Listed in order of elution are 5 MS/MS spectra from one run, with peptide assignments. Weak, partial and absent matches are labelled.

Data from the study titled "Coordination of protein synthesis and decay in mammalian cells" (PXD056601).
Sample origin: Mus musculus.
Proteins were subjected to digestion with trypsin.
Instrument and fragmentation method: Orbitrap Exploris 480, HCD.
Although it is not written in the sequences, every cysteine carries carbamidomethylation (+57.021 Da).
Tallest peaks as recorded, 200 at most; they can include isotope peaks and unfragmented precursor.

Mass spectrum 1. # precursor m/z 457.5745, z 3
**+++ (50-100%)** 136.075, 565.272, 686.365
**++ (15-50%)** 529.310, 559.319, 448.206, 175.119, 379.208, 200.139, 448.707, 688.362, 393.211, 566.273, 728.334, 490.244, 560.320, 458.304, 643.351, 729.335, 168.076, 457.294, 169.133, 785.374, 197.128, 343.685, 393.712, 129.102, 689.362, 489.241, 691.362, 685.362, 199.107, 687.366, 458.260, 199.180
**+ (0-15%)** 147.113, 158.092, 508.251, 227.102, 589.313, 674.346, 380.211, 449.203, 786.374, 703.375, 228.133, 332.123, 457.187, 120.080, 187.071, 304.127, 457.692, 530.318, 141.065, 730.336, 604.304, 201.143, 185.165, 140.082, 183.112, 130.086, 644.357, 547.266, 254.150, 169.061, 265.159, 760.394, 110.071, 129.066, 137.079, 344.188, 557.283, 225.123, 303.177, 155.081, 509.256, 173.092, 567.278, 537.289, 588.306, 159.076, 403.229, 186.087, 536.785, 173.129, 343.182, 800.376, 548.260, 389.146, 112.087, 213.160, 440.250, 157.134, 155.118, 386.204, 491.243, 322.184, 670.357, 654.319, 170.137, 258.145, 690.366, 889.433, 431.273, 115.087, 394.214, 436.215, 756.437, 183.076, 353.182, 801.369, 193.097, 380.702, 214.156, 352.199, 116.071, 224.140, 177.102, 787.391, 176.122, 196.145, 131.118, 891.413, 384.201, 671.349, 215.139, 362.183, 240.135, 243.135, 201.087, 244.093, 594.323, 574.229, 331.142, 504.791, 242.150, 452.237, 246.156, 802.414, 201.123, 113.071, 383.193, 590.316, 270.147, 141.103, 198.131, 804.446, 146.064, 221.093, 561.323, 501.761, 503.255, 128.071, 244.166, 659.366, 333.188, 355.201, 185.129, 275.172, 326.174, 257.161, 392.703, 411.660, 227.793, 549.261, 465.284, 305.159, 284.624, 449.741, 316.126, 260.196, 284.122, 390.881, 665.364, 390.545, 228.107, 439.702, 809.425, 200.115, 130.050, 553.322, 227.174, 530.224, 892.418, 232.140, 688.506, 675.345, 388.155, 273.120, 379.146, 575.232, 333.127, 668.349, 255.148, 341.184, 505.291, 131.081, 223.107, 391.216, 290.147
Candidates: no peptide assigned

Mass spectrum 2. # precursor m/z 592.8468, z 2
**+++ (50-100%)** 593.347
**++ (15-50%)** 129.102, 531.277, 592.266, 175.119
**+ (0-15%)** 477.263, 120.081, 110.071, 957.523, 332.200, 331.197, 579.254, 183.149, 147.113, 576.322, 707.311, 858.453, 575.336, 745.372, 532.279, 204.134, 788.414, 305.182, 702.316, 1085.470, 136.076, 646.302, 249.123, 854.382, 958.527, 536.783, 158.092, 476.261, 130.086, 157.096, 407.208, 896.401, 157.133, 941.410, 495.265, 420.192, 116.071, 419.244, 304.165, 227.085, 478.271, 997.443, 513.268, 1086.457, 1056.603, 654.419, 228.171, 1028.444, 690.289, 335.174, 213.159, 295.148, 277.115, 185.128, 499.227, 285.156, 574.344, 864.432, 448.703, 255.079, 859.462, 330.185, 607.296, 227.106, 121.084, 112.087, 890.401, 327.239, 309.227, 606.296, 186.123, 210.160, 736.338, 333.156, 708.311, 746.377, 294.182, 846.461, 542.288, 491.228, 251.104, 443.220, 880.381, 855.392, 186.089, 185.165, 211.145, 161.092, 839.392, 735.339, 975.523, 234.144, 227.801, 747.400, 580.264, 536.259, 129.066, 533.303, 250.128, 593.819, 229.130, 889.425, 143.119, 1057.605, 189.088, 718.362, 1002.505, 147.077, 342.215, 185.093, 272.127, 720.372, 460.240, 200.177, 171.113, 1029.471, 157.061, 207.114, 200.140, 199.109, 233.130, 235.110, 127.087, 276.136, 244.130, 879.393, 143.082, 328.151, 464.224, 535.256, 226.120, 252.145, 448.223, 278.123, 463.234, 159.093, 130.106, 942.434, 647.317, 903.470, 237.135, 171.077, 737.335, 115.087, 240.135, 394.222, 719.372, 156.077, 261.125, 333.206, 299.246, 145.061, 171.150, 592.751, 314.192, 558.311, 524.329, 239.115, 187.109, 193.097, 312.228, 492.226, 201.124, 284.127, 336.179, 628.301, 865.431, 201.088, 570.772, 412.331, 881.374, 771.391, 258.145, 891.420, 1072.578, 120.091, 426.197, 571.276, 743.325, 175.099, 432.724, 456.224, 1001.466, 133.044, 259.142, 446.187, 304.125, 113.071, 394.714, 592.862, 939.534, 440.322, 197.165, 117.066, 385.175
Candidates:
#1 KVAKQVAESPK, 0.40
Fragment annotation:
147.113 y1
331.197 y3
460.240 y4
531.277 y5
1056.603 y10
228.171 b2
129.102 y1-H2O
130.086 y1-NH3
513.268 y5-H2O
210.160 b2-H2O
211.145 b2-NH3
419.244 b8-NH3^2+
200.177 a2
130.106 y1-H2O 13C
532.279 y5 13C
1057.605 y10 13C

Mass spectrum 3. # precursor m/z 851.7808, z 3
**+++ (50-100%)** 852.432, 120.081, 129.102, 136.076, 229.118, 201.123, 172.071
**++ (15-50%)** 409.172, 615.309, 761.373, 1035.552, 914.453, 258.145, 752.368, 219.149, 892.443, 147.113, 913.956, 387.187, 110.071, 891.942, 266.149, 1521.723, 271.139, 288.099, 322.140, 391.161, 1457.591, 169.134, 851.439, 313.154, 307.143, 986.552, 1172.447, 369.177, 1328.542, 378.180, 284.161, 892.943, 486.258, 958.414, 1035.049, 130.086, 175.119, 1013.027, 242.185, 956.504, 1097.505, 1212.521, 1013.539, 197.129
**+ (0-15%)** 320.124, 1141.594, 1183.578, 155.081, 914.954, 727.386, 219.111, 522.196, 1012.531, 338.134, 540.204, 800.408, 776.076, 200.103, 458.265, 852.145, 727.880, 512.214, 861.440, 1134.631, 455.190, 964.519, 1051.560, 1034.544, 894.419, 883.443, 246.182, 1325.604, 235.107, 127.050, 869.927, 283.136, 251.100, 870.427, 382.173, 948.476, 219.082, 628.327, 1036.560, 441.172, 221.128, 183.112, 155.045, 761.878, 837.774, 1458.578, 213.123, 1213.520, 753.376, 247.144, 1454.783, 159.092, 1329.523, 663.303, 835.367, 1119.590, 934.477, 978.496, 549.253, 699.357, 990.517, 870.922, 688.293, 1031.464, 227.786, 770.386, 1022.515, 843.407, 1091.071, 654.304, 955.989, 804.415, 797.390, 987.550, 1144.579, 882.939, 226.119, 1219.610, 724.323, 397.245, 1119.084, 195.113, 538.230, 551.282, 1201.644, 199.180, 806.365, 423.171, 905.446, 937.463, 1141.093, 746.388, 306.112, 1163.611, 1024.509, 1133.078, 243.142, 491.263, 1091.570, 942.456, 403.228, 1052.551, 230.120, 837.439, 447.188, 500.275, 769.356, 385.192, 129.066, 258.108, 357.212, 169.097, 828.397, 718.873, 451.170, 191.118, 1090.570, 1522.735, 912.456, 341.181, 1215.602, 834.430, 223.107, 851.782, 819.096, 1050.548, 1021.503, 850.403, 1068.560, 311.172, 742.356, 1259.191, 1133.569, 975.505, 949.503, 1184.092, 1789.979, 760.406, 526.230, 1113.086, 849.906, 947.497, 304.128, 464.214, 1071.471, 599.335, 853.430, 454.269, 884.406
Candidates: no peptide assigned

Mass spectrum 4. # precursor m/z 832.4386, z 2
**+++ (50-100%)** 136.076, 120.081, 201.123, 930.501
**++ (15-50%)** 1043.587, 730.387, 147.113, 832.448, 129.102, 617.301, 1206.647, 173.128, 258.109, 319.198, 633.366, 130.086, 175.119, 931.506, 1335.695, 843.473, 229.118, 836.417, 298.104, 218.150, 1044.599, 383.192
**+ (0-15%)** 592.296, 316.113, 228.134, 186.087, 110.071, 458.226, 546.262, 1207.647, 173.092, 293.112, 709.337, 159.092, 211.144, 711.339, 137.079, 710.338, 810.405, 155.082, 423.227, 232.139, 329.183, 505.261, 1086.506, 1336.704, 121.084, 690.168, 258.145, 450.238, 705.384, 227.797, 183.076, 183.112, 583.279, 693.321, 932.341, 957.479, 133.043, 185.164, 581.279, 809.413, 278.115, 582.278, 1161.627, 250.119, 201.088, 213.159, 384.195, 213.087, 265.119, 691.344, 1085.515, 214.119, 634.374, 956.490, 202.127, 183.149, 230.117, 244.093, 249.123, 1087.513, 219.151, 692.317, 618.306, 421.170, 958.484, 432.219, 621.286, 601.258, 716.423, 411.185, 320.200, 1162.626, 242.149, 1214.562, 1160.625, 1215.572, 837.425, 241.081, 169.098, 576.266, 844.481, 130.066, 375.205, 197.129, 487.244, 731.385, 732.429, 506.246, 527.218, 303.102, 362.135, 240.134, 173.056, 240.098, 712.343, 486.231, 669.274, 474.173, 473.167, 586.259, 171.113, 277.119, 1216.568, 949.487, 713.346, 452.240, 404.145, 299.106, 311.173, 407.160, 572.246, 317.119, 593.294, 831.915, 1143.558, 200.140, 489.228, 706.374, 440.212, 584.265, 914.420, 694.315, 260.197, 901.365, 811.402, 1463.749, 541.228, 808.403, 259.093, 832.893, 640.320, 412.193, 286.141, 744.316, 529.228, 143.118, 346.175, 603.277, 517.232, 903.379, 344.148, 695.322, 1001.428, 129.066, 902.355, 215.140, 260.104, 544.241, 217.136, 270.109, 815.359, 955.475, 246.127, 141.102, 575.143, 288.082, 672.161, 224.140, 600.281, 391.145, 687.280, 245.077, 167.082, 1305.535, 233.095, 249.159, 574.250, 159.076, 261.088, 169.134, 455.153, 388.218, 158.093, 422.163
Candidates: no peptide assigned

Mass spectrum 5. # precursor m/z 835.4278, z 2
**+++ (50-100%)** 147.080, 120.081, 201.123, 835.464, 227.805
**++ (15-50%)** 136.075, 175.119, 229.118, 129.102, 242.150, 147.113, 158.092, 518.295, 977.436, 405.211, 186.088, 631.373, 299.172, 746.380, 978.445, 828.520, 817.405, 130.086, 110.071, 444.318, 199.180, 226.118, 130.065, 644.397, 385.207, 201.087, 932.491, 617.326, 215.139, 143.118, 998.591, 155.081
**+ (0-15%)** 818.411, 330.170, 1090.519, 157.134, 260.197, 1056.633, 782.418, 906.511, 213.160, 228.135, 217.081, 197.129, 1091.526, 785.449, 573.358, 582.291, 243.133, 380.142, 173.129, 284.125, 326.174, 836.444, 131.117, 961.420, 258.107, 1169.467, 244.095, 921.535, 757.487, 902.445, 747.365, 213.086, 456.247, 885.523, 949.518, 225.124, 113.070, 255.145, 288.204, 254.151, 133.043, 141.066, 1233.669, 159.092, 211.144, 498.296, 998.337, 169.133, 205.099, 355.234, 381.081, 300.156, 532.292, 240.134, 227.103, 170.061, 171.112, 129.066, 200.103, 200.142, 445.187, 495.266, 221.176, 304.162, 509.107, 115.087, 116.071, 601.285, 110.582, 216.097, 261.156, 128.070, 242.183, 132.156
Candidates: no confident match